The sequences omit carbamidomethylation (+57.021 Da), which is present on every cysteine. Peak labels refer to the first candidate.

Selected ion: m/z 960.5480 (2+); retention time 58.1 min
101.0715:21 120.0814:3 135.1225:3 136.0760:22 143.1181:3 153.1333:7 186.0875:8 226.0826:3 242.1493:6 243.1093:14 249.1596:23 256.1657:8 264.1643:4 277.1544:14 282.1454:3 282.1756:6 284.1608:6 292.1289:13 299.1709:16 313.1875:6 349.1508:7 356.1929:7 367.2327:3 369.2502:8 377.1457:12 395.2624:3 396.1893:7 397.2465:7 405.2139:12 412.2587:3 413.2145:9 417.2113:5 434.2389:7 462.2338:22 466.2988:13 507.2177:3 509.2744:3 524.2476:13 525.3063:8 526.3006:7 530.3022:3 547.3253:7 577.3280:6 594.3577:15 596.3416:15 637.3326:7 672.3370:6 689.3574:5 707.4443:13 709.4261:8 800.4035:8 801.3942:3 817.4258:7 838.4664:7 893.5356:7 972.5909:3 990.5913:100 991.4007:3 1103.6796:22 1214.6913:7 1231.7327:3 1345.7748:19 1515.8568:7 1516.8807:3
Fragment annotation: 153.1333 -> y1 +K[Label:13C(6)]; 282.1756 -> y2 +E; 395.2624 -> y3 +L; 466.2988 -> y4 +A; 594.3577 -> y5 +Q; 707.4443 -> y6 +I; 893.5356 -> y8 +SV; 990.5913 -> y9 +P; 1103.6796 -> y10 +L; 1231.7327 -> y11 +Q; 1345.7748 -> y12 +N; 277.1544 -> b2 +LY; 405.2139 -> b3 +Q; 462.2338 -> b4 +G; 689.3574 -> b6 +IN; 817.4258 -> b7 +Q; 135.1225 -> y1-H2O; 264.1643 -> y2-H2O; 577.3280 -> y5-NH3; 972.5909 -> y9-H2O; 1214.6913 -> y11-NH3; 672.3370 -> b6-NH3; 800.4035 -> b7-NH3; 249.1596 -> a2; 434.2389 -> a4; 186.0875 -> int. QG; 242.1493 -> int. QL; 243.1093 -> int. NQ; 284.1608 -> int. PSV; 292.1289 -> int. YQ; 299.1709 -> int. QGI; 313.1875 -> int. IQA; 349.1508 -> int. YQG; 356.1929 -> int. INQ; 397.2465 -> int. LPSV; 412.2587 -> int. VIQA; 413.2145 -> int. QGIN; 525.3063 -> int. PSVIQ; 596.3416 -> int. PSVIQA; 101.0715 -> Q immonium; 136.0760 -> Y immonium
Best match: LYQGINQLPSVIQALEK[Label:13C(6)] (confidence 0.99)
Modifications: a heavy SILAC label on K17; Explained intensity: 80%; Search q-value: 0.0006; Protein: DNA mismatch repair protein Msh2 (Msh2, P43247); Residues: 407-423; Organism: Mus musculus; Observed mass: 1919.081 Da; Stretches of unproven order: L1-Y2, S10-V11

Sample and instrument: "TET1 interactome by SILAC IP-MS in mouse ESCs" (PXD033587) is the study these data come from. Taxonomy: Mus musculus. The study asks whether TET1 has catalytic activity-independent functions at bivalent genes in mouse embryonic stem cells by mapping its protein interactome. FLAG-tagged TET1 immunoprecipitates were compared with empty-vector immunoprecipitates by SILAC, in two label-swapped biological replicates. Experimental condition: material: embryonic stem cells; silac mix: Tet1 FLAG IP (light) vs empty vector IP (heavy). Peptides were generated by digestion with trypsin. Recorded with HCD fragmentation (instrument: LTQ Orbitrap Velos).